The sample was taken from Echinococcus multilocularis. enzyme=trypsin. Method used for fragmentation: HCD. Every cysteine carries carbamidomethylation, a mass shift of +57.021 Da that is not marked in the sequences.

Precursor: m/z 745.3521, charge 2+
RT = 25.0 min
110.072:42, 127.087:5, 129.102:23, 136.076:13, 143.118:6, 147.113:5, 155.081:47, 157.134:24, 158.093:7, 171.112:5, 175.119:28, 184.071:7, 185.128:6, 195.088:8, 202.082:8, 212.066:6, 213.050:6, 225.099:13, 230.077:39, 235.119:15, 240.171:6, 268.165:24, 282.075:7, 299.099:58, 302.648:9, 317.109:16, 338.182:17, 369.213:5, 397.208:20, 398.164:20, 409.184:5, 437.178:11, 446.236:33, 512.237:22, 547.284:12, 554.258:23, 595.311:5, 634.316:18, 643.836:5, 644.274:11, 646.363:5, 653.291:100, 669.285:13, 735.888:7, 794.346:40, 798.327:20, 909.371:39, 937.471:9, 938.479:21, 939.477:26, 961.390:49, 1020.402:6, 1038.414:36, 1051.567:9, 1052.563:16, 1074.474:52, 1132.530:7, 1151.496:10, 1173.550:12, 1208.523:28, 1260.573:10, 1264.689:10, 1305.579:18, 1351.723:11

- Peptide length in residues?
  It has 14 residues.

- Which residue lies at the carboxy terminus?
  R (arginine).

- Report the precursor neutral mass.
  The m/z less the proton mass (1.00728), all multiplied by 2, is 1488.690 Da.

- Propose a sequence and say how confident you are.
  AIPGLEDCSTPSSR - 0.99

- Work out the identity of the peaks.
  157.134: a2
158.093: y1-NH3
175.119: y1
185.128: b2
268.165: int IPG
397.208: int PGLE
446.236: y4
512.237: int PGLED
547.284: y5
634.316: y6
653.291: y12++
794.346: y7
909.371: y8
1020.402: y9-H2O
1038.414: y9
1151.496: y10
1208.523: y11
1305.579: y12

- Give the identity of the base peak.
  m/z 653.291 is assigned as y12++, that is, the last 12 residues (PGLEDCSTPSSR), charge 2+.